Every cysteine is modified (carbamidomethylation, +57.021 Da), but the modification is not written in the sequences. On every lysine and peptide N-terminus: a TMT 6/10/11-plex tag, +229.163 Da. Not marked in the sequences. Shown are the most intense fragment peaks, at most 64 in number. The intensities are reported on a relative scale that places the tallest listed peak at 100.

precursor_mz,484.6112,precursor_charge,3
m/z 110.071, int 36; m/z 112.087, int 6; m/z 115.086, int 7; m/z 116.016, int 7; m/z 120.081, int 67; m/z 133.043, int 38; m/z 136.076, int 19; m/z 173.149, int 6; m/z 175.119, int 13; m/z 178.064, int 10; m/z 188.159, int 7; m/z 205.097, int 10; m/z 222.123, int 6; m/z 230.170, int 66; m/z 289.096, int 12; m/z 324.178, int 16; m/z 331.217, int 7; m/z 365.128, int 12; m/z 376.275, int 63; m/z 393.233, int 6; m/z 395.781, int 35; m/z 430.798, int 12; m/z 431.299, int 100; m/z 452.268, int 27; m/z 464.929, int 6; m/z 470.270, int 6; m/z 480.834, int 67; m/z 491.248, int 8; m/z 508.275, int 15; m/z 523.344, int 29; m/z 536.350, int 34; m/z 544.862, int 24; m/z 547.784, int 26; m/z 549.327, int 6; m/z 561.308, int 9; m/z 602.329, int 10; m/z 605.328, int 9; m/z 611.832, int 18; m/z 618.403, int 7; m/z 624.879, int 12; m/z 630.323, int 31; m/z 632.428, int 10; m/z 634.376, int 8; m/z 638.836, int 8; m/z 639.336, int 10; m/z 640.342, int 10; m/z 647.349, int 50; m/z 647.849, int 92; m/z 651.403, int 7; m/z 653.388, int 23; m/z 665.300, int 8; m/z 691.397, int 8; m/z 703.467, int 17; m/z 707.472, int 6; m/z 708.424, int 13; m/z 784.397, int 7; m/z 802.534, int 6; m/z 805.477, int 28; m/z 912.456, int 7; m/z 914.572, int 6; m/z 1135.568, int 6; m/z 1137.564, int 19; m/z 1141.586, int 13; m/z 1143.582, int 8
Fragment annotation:
376.28 → y1
523.34 → y2
651.40 → y3
708.42 → y4
805.48 → y5
561.31 → y7^2+
331.22 → b1
491.25 → b2
647.35 → b3
324.18 → b3^2+
634.38 → y3-17
691.40 → y4-17
630.32 → b3-17
784.40 → b5-17
912.46 → b6-17
112.09 → R-17 immonium
120.08 → F immonium
133.04 → C(cam) immonium
230.17 → intact tag
Peptide call: TCRPGQFK
Estimated probability: 0.99
Runners-up: -
PTMs: only the fixed ones
Elemental formula: C58[13C]8H108N16[15N]2O16S
Monoisotopic mass: 1450.8120 Da
Explained intensity: 37%
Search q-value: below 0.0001
From protein: Low-density lipoprotein receptor-related protein 2 (Lrp2, A2ARV4)
Stretches of unproven order: none

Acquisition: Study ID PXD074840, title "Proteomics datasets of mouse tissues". Organism of origin: Mus musculus. Experimental condition: strain: C57BL/6N; sex: male and female mixed in TMT set. Peptides were produced with trypsin as the protease. The peptide ions were fragmented by HCD; the mass spectrometer was Orbitrap Exploris 240.